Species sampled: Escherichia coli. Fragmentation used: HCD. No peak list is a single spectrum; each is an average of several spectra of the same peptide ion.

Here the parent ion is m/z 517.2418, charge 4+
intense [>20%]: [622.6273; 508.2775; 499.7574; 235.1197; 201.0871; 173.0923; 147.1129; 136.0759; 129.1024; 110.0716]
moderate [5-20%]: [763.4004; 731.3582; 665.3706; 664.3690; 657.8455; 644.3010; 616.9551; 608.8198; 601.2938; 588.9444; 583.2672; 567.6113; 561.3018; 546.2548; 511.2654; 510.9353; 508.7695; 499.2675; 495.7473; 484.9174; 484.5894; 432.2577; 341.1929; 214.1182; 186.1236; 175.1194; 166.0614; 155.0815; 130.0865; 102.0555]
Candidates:
- AETQERVM[Oxidation]DSNDLEKER (0.90)
PTMs: oxidation on M8 | Chemical formula: C81H136N26O35S | Protein's organism: Escherichia coli | Residues whose order the peaks leave open: A1-E2, E5-D9, S10-L13, K15-E16
Matched peaks: a2 173.0923 | y15^3+ 622.6273 | b2 201.0871 | Imm-E 102.0555 | y4 561.3018 | y13^3+ 546.2548 | y1 175.1194 | y8^2+ 495.7473 | y3 432.2577 | y14^3+ 588.9444